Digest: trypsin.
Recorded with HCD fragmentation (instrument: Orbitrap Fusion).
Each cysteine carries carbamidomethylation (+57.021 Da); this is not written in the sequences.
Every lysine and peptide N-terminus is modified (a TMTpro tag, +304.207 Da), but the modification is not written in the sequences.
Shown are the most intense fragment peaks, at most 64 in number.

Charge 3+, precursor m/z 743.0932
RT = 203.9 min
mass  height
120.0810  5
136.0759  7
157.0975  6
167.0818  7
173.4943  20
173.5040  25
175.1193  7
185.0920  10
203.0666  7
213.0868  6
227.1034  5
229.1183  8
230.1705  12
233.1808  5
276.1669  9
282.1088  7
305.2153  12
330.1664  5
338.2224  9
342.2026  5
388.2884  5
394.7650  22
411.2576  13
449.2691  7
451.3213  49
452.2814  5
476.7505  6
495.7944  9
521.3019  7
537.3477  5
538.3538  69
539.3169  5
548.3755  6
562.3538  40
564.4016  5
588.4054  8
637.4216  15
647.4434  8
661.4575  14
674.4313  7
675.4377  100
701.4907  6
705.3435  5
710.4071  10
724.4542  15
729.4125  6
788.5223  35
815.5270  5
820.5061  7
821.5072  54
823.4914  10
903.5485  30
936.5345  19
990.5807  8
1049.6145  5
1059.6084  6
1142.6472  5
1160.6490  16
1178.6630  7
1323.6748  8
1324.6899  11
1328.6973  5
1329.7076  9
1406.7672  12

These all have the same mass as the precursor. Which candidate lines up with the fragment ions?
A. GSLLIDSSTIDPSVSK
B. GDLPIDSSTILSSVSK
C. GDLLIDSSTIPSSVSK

GSLLIDSSTIDPSVSK, choice A.

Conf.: 0.99
Marked peaks: internal-PS-CO 157.0975 | internal-PS-H2O 167.0818 | internal-PS 185.0920 | internal-DS 203.0666 | internal-DP 213.0868 | internal-ID 229.1183 | whole tag 305.2153 | internal-TID 330.1664 | internal-LID 342.2026 | y5^2+ 411.2576 | b2 449.2691 | y1 451.3213 | y2 538.3538 | b3 562.3538 | y3 637.4216 | a4 647.4434 | b4 675.4377 | y4 724.4542 | b5 788.5223 | y5 821.5072 | b6 903.5485 | y6 936.5345 | b7 990.5807 | y7 1049.6145 | b8-H2O 1059.6084 | b9-H2O 1160.6490 | b9 1178.6630 | b11 1406.7672